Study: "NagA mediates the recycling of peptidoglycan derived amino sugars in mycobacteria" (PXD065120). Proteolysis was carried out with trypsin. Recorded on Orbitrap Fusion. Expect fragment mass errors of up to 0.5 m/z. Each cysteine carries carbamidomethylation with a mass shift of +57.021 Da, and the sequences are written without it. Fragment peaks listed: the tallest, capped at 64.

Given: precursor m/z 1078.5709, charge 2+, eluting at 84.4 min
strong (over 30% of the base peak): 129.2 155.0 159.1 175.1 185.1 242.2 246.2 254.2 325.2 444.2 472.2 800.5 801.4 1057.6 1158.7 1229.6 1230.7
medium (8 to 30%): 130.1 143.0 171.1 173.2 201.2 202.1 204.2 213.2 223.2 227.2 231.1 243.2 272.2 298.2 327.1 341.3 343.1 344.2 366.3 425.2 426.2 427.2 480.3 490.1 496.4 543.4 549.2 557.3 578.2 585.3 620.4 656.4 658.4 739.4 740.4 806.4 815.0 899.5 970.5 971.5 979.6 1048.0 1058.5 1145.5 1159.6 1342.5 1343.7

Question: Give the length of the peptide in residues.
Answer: 22 amino acid residues.

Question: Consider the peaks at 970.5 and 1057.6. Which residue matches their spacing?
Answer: A gap of 87.1 fits serine (S), residue mass 87.0.

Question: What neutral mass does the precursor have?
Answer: Using (m/z − 1.00728) × 2, the mass is 2155.127 Da.

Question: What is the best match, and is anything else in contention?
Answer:
#1 AVATPGVAFIATSAVPENVDAR, secure, 99%

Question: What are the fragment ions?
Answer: y1 at 175.1 | y2 at 246.2 | y7 at 800.5 | y8 at 899.5 | y9 at 970.5 | y10 at 1057.6 | y11 at 1158.7 | y12 at 1229.6 | b2 at 171.1 | b3 at 242.2 | b4 at 343.1 | y5-NH3 at 557.3 | b4-H2O at 325.2 | b6-NH3 at 480.3 | y7 13C at 801.4 | y10 13C at 1058.5 | y11 13C at 1159.6 | y12 13C at 1230.7

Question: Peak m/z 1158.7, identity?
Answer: The m/z 1158.7 peak is y11, meaning the last 11 residues (TSAVPENVDAR), charge 1+.

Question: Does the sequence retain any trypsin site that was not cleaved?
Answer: Missed cleavages: none.

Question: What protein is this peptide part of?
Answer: Cell division control protein Cdc48 (MSMEG_0858, A0QQS4), residues 355 to 376.

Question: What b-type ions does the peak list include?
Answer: b2, b3 and b4.